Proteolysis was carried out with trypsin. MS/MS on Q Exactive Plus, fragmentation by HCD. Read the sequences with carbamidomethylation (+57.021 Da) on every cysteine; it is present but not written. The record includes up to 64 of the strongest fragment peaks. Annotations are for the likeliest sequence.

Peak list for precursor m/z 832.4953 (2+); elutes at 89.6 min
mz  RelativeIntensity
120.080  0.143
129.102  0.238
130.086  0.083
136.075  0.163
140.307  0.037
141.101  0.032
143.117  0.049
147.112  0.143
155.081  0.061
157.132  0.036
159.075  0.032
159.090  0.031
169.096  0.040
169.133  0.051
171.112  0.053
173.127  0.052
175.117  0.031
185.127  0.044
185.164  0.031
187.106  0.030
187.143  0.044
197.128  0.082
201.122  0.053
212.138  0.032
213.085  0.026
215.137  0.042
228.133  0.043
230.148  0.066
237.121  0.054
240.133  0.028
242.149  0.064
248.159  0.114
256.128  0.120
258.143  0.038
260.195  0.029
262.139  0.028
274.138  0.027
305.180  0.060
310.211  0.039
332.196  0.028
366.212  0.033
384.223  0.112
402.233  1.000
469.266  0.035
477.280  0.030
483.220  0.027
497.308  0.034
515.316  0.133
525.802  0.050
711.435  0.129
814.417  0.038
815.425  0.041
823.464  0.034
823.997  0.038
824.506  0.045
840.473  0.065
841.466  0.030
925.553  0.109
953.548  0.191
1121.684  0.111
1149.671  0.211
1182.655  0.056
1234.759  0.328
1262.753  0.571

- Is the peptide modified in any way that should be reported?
  Nope.

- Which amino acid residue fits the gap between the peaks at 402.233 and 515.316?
  For a gap of 113.083, the match is leucine or isoleucine (L/I), with residue mass 113.084.

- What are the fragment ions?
  y1 at 147.112, y2 at 248.159, y3 at 305.180, y4 at 402.233, y5 at 515.316, y7 at 711.435, b2 at 171.112, b3 at 242.149, b9 at 953.548, b9²⁺ at 477.280, b10²⁺ at 525.802, b11 at 1149.671, b12 at 1262.753, y1-H2O at 129.102, y1-NH3 at 130.086, y2-H2O at 230.148, y4-H2O at 384.223, y5-H2O at 497.308, a2 at 143.117, a9 at 925.553, a12 at 1234.759, internal-PG at 155.081, internal-LA-CO at 157.132, internal-GT at 159.075, internal-PV-CO at 169.133, internal-LS-CO at 173.127, internal-LA at 185.127, internal-PV at 197.128, internal-LS at 201.122, internal-NL at 228.133, internal-PGT at 256.128, internal-LPV at 310.211

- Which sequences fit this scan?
  GLALSRQNLPVLPGTK
Conf.: secure
Could also be: none

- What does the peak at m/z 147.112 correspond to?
  Identity of m/z 147.112: y1 - the last residue (K), charge 1+.

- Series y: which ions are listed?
  y1, y2, y3, y4, y5 and y7.